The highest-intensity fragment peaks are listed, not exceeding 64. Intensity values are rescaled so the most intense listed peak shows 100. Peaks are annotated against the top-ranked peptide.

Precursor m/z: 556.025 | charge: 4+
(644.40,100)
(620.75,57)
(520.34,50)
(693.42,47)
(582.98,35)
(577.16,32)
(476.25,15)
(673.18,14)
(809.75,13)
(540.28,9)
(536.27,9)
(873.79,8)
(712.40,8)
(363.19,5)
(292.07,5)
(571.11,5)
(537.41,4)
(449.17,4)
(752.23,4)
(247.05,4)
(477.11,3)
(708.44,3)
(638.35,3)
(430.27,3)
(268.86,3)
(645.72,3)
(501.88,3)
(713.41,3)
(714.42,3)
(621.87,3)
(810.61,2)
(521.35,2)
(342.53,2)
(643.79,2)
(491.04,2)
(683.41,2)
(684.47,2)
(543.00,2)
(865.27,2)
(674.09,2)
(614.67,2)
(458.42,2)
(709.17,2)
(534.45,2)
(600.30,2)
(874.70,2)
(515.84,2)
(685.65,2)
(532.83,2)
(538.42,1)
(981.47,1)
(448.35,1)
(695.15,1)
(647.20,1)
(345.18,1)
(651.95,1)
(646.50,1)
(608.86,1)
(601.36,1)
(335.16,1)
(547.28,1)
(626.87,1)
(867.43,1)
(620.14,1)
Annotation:
644.40: y10^2
673.18: y11^2
708.44: y12^2
809.75: y14^2
540.28: y14^3
582.98: y15^3
620.75: y16^3
693.42: y18^3
292.07: b3
363.19: b4
476.25: b5
577.16: b12^2
477.11: b5+i
Interpretation: SGFALQDSAGFAERVEHMLR (confident)
Modified residues: none; Chemical formula: C96H149N29O30S; Bond coverage: 9 of 19; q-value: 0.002; Precursor neutral mass: 2220.071 Da

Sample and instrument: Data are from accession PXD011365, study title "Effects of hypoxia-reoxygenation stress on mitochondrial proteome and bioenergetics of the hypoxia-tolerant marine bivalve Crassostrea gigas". The sample was sourced from Magallana gigas. Conditions of this sample: material: gill mitochondria. Proteins were proteolysed with trypsin. How were the ions fragmented? By CID. Fragment masses are of low resolution, good to about 0.5 m/z.